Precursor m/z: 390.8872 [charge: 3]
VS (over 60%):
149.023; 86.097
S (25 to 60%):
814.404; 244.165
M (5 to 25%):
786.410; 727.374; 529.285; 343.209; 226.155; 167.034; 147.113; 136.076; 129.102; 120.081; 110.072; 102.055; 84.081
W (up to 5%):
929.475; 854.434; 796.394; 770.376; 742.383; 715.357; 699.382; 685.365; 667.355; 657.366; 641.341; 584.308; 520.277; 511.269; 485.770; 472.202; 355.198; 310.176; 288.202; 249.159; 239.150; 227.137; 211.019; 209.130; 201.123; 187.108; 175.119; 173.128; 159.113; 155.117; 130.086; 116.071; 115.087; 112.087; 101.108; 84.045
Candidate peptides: {"ISVRPSGTEPK": "99%"}
Calculated mass: 1169.6404 Da
Precursor mass error: -0.6 ppm
Bond coverage: 6 of 10
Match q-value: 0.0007
Ions assigned: 86.10: imm(L/I) | 244.17: y2 | 529.29: y10(2+) | 84.08: imm(K-17) | 129.10: y1-18 | 147.11: y1 | 226.16: y2-18 | 102.06: imm(E) | 343.21: int SVR | 173.13: a2 | 130.09: y1-17 | 84.05: imm(E-18) | 355.20: y3-18 | 485.77: y9(2+) | 715.36: y7 | 201.12: b2 | 101.11: imm(K) | 520.28: y10-18(2+) | 187.11: y3(2+) | 472.20: int PSGTE | 112.09: imm(R-17) | 227.14: y2-17 | 854.43: y8-17

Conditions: Sample details: organism: human gut metagenome; material: feces. Enzymatic digestion was performed using trypsin. Analysis was carried out on Q Exactive HF.